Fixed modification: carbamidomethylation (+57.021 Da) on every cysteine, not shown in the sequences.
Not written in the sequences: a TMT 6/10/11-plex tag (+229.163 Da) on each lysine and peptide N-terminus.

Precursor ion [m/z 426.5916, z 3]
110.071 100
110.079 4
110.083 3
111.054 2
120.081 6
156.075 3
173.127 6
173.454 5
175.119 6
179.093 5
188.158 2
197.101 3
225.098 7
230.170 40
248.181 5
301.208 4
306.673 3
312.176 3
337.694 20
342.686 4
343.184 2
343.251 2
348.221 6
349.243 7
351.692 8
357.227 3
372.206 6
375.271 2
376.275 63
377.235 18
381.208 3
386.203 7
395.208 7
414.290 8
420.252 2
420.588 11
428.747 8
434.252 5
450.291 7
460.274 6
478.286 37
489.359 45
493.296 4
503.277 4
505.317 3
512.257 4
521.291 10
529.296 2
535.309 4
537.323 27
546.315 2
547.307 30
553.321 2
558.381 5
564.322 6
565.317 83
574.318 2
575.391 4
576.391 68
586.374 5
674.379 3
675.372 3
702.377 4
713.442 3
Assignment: FTSHSLK (0.99)
Molecular formula: C53[13C]8H98N12[15N]2O15; Theoretical neutral mass: 1276.7545 Da; Explained intensity: 78%; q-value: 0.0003; Neutral mass: 1276.753 Da; Residues whose order the peaks leave open: none
Interpreted peaks: imm. H 110.071; imm. F 120.081; int. SH-CO 197.101; int. SH 225.098; whole tag 230.170; b4-H2O++ 342.686; y4-H2O++ 348.221; a1 349.243; b4++ 351.692; y4++ 357.227; y1 376.275; b1 377.235; b5-H2O++ 386.203; b5++ 395.208; prec-H2O+++ 420.588; a2 450.291; b2-H2O 460.274; b2 478.286; y2 489.359; a3 537.323; b3-H2O 547.307; y3-H2O 558.381; b3 565.317; y3 576.391; a4 674.379; b4 702.377

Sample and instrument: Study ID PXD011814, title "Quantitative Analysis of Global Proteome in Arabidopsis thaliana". The sample material stems from Arabidopsis thaliana. Sample conditions: material: seedling. For digestion, trypsin was used. The mass spectrometer used was Q Exactive, with HCD as the fragmentation method.